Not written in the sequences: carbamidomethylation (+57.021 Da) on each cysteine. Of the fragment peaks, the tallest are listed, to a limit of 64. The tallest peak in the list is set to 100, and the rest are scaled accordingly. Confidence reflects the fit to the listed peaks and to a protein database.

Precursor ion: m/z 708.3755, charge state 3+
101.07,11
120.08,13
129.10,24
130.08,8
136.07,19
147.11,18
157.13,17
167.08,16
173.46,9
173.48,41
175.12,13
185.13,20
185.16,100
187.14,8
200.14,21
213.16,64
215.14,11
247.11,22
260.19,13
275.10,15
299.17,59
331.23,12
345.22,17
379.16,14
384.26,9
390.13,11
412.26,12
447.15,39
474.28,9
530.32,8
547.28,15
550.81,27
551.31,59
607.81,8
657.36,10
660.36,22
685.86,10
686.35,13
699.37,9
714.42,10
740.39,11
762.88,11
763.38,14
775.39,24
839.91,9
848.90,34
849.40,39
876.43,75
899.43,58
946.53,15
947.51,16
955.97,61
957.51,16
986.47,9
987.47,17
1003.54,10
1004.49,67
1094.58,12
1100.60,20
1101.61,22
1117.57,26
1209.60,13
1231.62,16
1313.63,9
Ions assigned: y1 147.11 | y2 260.19 | y3 331.23 | y5 530.32 | y10 1094.58 | y11 1209.60 | y14++ 762.88 | y16++ 848.90 | y17++ 899.43 | y18++ 955.97 | b2 213.16 | y1-H2O 129.10 | y1-NH3 130.08 | a2 185.16 | imm. Q 101.07 | y14++ 13C 763.38 | y16++ 13C 849.40
Proposed peptide: IVITGDSDIDHDQALAQAIK [fairly high, 90%]
Calculated monoisotopic mass: 2122.0906 Da | Species: Labeo rohita | Observed mass: 2122.105 Da | Order not fixed by the main ion series: I1-V2, G5-D6, S7-I9, H11-L15, A16-Q17

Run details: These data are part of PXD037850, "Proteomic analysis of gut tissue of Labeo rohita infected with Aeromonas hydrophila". The sample was sourced from Labeo rohita. Recorded for this sample: material: intestine tissue; treatment: vehicle (PBS injection); time: 48 hours post infection. Proteins were subjected to digestion with trypsin. The spectra come from Orbitrap Fusion, and fragmentation was by HCD.